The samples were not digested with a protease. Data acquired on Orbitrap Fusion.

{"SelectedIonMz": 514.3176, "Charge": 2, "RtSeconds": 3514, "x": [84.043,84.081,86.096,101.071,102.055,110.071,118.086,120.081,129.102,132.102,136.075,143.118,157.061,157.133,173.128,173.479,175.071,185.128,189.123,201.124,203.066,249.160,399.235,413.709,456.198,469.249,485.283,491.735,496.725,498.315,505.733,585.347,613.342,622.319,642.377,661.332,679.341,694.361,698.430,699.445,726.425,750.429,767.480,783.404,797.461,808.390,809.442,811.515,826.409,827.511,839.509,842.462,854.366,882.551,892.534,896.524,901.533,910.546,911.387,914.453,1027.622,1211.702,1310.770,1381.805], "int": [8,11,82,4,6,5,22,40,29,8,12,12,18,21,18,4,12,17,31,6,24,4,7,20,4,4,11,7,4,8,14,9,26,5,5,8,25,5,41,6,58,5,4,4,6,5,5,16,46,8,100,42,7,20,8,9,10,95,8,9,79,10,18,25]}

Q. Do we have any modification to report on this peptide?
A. No modification to report.

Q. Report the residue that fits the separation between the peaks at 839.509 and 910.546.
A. The spacing of 71.037 matches alanine (A), whose residue mass is 71.037.

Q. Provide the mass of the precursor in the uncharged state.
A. 1026.621 Da [(m/z − 1.00728) × 2].

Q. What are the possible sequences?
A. SLQRQILAV (99%)

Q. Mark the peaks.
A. [(84.043, "immonium Q-NH3"), (86.096, "immonium L/I"), (101.071, "immonium Q"), (118.086, "y1"), (173.128, "a2"), (189.123, "y2"), (201.124, "b2"), (485.283, "b4"), (585.347, "a5"), (613.342, "b5"), (698.430, "a6"), (699.445, "y6"), (726.425, "b6"), (811.515, "a7"), (827.511, "y7"), (839.509, "b7"), (882.551, "a8"), (892.534, "b8-H2O"), (910.546, "b8"), (1027.622, "p")]

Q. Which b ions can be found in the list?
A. b2, b4, b5, b6, b7 and b8.